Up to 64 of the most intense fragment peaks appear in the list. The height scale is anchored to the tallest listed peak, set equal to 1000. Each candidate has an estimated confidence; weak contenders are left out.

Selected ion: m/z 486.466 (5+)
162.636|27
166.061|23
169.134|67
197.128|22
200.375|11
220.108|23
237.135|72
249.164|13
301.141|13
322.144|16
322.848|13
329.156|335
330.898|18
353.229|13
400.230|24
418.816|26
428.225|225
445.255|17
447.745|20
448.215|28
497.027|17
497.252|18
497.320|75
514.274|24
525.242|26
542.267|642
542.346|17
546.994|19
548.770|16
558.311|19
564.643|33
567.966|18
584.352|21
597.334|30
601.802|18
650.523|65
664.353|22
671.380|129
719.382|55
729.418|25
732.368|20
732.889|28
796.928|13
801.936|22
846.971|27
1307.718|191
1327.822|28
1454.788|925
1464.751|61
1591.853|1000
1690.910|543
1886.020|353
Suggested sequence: RGDVNPVVHFFRSFVSSPRPK
P(correct): 0.99
Modified residues: none | Calculated monoisotopic mass: 2427.2924 Da | Explained intensity: 80% | Bond coverage: 11 of 20 | Source protein: Myelin basic protein (mbpa, A0A6P6RKG4) | Precursor neutral mass: 2427.294 Da
Fragment matches:
497.320	y4
249.164	y4^2
584.352	y5
671.380	y6
1307.718	y11
1454.788	y12
1591.853	y13
1690.910	y14
597.334	y15^3
329.156	b3
428.225	b4
542.267	b5
719.382	y12-NH3^2
525.242	b5-NH3
400.230	a4
514.274	a5
169.134	PV-CO internal
197.128	PV internal
237.135	VH internal

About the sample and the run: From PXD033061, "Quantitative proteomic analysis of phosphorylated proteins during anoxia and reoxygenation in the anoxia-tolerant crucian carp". Taxonomy: Carassius carassius. The sample: material: brain; extract: phosphopeptides (TiO2 enrichment). Enzyme used for proteolysis: trypsin. Instrument for these spectra: Q Exactive.